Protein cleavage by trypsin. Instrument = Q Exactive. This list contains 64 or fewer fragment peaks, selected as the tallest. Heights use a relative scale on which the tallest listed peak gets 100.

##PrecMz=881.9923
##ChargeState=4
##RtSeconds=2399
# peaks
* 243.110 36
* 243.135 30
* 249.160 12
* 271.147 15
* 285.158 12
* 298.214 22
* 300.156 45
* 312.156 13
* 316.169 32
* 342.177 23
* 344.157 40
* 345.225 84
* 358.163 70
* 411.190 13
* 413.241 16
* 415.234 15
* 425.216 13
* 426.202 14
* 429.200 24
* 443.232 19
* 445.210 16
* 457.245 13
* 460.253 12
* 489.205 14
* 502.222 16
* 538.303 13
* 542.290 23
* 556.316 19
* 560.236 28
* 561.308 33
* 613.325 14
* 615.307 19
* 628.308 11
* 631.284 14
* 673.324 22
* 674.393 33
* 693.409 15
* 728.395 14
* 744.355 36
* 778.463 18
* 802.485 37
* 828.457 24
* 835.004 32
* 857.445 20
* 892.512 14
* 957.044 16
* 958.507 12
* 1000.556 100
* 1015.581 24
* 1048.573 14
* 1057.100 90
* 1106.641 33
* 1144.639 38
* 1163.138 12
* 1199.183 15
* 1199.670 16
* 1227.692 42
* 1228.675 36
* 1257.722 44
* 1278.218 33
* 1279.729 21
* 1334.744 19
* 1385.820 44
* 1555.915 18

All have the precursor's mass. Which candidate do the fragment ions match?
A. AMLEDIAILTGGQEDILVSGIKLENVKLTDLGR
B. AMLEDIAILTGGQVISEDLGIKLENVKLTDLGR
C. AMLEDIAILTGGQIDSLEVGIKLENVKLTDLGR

Answer: B, AMLEDIAILTGGQVISEDLGIKLENVKLTDLGR. Count the b and y ions that match: 23 for A, 28 for B and 24 for C.

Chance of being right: 0.99
Peak annotations:
internal GGQ	243.110
internal LE	243.135
internal GQV	285.158
internal IAI	298.214
internal DIA	300.156
b3	316.169
internal GGQV	342.177
internal TGGQ	344.157
y3	345.225
internal LED	358.163
internal DIAI	413.241
internal EDIA	429.200
y4-NH3	443.232
b4	445.210
y4	460.253
internal MLED	489.205
b5	560.236
y5	561.308
b6	673.324
y6	674.393
y12++	693.409
b7	744.355
y14++	778.463
y7	802.485
y15++	835.004
b8	857.445
y16++	892.512
y17++	957.044
y18++	1000.556
y9	1015.581
y19-NH3++	1048.573
y19++	1057.100
y20++	1106.641
y10	1144.639
y22++	1199.183
y23++	1227.692
y11	1257.722
y24++	1278.218
y25++	1334.744
y12	1385.820
y14	1555.915